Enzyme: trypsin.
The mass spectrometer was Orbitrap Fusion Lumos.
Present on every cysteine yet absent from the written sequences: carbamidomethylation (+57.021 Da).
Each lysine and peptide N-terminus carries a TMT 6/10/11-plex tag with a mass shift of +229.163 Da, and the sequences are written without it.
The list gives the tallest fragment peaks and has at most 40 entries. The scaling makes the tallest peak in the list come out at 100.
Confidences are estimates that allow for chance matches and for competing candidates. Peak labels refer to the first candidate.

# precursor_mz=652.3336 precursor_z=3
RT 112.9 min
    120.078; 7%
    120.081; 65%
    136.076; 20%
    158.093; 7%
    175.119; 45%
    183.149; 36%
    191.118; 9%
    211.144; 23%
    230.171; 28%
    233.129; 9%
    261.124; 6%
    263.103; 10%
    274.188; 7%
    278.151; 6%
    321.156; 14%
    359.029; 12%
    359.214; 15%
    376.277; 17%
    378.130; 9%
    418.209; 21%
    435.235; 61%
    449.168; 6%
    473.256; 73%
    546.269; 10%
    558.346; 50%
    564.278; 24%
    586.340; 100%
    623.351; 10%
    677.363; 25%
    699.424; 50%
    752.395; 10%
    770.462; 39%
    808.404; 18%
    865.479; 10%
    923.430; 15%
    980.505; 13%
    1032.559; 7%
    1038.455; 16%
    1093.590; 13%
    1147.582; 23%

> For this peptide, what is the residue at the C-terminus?
R (arginine).

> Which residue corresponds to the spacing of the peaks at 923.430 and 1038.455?
The observed gap, 115.025, agrees with the residue mass of aspartate (D), 115.027.

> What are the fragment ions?
m/z 120.081: imm. F
m/z 136.076: imm. Y
m/z 158.093: y1-17
m/z 175.119: y1
m/z 230.171: tag ion
m/z 233.129: int. PY-28
m/z 261.124: int. PY
m/z 263.103: int. FD
m/z 321.156: y2-17
m/z 359.214: b1
m/z 378.130: int. FDD
m/z 418.209: y3-17
m/z 435.235: y3
m/z 449.168: int. AFDD
m/z 473.256: b2
m/z 546.269: y4-18
m/z 558.346: a3
m/z 564.278: y4
m/z 586.340: b3
m/z 677.363: y5
m/z 699.424: b4
m/z 770.462: b5
m/z 808.404: y6
m/z 923.430: y7
m/z 1032.559: b7
m/z 1038.455: y8
m/z 1147.582: b8

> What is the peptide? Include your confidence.
ENIIAFDDMIEPYR
Certainty: 0.99

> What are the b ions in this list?
b1, b2, b3, b4, b5, b7 and b8.

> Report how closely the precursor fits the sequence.
The m/z should be 652.3309 in theory, so the error is +4.1 ppm.

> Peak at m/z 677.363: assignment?
The identity of the m/z 677.363 peak is y5: the last 5 residues (IEPYR), charge 1+.